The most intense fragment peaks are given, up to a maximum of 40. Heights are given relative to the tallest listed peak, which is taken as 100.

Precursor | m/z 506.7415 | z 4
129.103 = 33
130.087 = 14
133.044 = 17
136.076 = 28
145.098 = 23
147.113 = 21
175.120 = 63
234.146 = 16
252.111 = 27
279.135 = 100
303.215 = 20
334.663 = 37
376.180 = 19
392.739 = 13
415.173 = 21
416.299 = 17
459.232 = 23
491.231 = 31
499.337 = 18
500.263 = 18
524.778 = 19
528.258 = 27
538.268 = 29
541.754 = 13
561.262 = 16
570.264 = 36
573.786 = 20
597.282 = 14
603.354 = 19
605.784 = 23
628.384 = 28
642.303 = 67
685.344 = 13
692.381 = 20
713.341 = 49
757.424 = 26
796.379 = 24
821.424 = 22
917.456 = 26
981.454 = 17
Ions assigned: 175.120 = y1 +R | 303.215 = y2 +K | 416.299 = y3 +I | 692.381 = y5 +EM[Oxidation] | 821.424 = y6 +E | 981.454 = y7 +C[Carbamidomethyl] | 491.231 = y7 2+ | 541.754 = y8 2+ +T | 570.264 = y9 2+ +G | 605.784 = y10 2+ +A | 252.111 = b2 +[Carbamidomethyl]-GH | 415.173 = b3 +Y | 528.258 = b4 +L | 642.303 = b5 +N | 713.341 = b6 +A | 499.337 = y4-CH4SO | 628.384 = y5-CH4SO | 757.424 = y6-CH4SO | 917.456 = y7-CH4SO | 459.232 = y7-CH4SO 2+ | 538.268 = y9-CH4SO 2+ | 561.262 = y9-H2O 2+ | 573.786 = y10-CH4SO 2+ | 796.379 = b7-H2O | 500.263 = a4 | 685.344 = a6 | 133.044 = C(cam) immonium | 136.076 = Y immonium
Rank 1: [Carbamidomethyl]-GHYLNATAGTC[Carbamidomethyl]EEM[Oxidation]IKR
Confidence in the match: very weak, 25%
Also possible: [Carbamidomethyl]-GHYLNATAGTC[Carbamidomethyl]EEM[Oxidation]LKR [very weak, 25%]; GH[Carbamidomethyl]YLNATAGTC[Carbamidomethyl]EEM[Oxidation]IKR [very weak, 20%]; none of these [very weak, 30%]
Precursor neutral mass: 2022.937 Da

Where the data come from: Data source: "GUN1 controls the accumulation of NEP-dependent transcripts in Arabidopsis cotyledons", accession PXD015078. Biological source: Arabidopsis thaliana. Recorded for this sample: strain: Col-0; genotype: wild type; material: seedlings (cotyledons); treatment: none (no lincomycin); time: 6 days after sowing; extract: soluble protein fraction. Protein digestion was performed with trypsin. Measured on Q Exactive.